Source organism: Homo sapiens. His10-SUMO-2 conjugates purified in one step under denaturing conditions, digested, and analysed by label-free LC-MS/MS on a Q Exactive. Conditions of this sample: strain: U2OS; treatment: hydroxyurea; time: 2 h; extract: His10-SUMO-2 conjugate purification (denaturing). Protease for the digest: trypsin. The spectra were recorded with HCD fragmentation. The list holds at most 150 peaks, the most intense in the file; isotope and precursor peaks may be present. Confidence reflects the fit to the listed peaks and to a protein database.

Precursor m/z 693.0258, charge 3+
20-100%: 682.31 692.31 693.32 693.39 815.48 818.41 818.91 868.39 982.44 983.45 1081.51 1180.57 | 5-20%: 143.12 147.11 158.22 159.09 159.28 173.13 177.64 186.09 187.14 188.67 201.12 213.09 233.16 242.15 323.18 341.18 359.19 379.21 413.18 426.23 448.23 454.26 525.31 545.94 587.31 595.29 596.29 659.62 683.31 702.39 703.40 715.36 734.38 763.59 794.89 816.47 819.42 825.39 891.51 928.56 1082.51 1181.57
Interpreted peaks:
- y3+ +FGR, 379.21
- y5+ +SE, 595.29
- y6+ +S, 682.31
- y7+ +W, 868.39
- y8+ +N, 982.44
- y9+ +V, 1081.51
- y10+ +V, 1180.57
- b2+ +LS, 201.12
- y14-NH3++, 794.89
- b5-H2O+, 454.26
- a2+, 173.13
- internal SATV, 359.19
- internal PNTI, 426.23
- internal PNTIV, 525.31
- W immonium, 159.09
- y6+ iso1, 683.31
- y8+ iso1, 983.45
- y9+ iso1, 1082.51
- y10+ iso1, 1181.57
Match: LSATVPNTIVVNWSSEFGR
Estimated confidence: highly likely
Modified residues: none
Molecular formula: C93H145N25O29
Calculated monoisotopic mass: 2076.0640 Da
Mass error: -4.1 ppm
Bond coverage: 8 of 18
Species: Homo sapiens
Precursor neutral mass: 2076.056 Da